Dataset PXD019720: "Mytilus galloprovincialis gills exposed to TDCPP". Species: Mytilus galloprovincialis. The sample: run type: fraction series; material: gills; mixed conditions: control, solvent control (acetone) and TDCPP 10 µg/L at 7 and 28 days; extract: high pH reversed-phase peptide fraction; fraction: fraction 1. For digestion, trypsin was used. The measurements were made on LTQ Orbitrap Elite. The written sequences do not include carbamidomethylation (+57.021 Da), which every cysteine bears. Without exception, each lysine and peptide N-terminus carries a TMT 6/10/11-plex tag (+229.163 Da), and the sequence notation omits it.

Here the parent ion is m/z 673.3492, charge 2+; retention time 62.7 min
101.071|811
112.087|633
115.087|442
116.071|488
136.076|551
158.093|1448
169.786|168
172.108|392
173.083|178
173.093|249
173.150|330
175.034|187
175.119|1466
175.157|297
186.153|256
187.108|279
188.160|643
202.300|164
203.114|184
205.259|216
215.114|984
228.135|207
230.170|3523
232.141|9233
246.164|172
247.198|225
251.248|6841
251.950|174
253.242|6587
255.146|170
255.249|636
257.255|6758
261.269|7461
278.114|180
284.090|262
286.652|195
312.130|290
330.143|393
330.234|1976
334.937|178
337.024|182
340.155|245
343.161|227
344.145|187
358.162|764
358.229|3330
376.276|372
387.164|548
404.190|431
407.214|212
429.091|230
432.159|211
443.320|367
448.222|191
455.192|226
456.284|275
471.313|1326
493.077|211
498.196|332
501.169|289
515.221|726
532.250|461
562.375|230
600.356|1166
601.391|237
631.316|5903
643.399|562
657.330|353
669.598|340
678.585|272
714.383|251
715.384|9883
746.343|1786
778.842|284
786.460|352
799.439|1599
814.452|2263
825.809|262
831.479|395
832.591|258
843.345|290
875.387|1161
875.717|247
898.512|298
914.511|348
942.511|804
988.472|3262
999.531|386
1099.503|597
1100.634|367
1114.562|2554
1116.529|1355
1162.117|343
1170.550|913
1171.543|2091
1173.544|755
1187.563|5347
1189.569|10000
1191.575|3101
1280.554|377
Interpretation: QLEDVQGDGR - 0.99
Precursor error: +0.1 ppm; Explained intensity: 46%; Backbone bonds with an ion: 9 of 9; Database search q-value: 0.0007; Protein match: Platelet-activating factor acetylhydrolase IB subunit beta/gamma (MGAL_10B041475, A0A8B6F6J2); Organism: Mytilus galloprovincialis; Precursor neutral mass: 1344.684 Da; Residues the ladder does not order: none
Assigned peaks: 175.119 = y1 +R; 232.141 = y2 +G; 404.190 = y4 +GD; 532.250 = y5 +Q; 631.316 = y6 +V; 746.343 = y7 +D; 875.387 = y8 +E; 988.472 = y9 +L; 358.229 = b1 +Q; 471.313 = b2 +L; 600.356 = b3 +E; 715.384 = b4 +D; 814.452 = b5 +V; 942.511 = b6 +Q; 999.531 = b7 +G; 1114.562 = b8 +D; 158.093 = y1-NH3; 215.114 = y2-NH3; 330.143 = y3-NH3; 387.164 = y4-NH3; 515.221 = y5-NH3; 330.234 = a1; 443.320 = a2; 786.460 = a5; 914.511 = a6; 228.135 = int. VQ; 343.161 = int. DVQ; 344.145 = int. EDV; 358.162 = int. LED; 101.071 = imm Q; 112.087 = imm R-NH3; 230.170 = tag ion